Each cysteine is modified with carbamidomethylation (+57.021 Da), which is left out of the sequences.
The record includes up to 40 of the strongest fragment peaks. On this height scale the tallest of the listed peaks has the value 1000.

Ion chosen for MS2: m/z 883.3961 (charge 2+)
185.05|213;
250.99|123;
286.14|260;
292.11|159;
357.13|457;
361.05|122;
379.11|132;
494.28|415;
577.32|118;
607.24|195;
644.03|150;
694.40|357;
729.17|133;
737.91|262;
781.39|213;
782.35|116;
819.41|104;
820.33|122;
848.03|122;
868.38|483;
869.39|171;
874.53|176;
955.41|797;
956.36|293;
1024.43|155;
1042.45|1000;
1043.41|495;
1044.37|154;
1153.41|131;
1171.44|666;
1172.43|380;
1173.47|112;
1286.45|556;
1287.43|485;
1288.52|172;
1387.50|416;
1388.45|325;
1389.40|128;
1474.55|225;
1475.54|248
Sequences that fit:
- AGYSTDESSSSSLHATR(+10.01)	0.99
Modified residues: a heavy SILAC label on R17 | Monoisotopic mass: 1764.7790 Da | Bonds covered: 15 of 16 | Species: Homo sapiens | Measured neutral mass: 1764.778 Da | Stretches of unproven order: none
Ions assigned: 185.05 [y1], 286.14 [y2], 292.11 [b3], 357.13 [y3], 361.05 [b4-H2O], 379.11 [b4], 494.28 [y4], 577.32 [y11-H2O^2 or b6-H2O], 607.24 [y5], 644.03 [y12^2], 694.40 [y6 or y13^2], 737.91 [y14^2], 781.39 [y7], 782.35 [y7+i], 819.41 [y15^2], 848.03 [y16^2], 868.38 [y8], 869.39 [y8+i], 874.53 [parent-H2O^2], 955.41 [y9], 956.36 [y9+i], 1024.43 [y10-H2O], 1042.45 [y10], 1043.41 [y10+i], 1153.41 [y11-H2O], 1171.44 [y11], 1172.43 [y11+i], 1286.45 [y12], 1287.43 [y12+i], 1387.50 [y13], 1388.45 [y13+i], 1474.55 [y14], 1475.54 [y14+i]

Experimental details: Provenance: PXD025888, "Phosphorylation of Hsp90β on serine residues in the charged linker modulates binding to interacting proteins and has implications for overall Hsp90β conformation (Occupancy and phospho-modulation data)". Sample: Homo sapiens. Human Hsp90β phosphorylation at two linker serines was measured in cultured cell lines by targeted mass spectrometry, and compared across stresses, drugs and cellular compartments. Wild type and a non-phosphorylatable double alanine mutant were also compared for interacting proteins. The peptides were measured on Orbitrap Fusion. Fragment masses are of low resolution, good to about 0.5 m/z.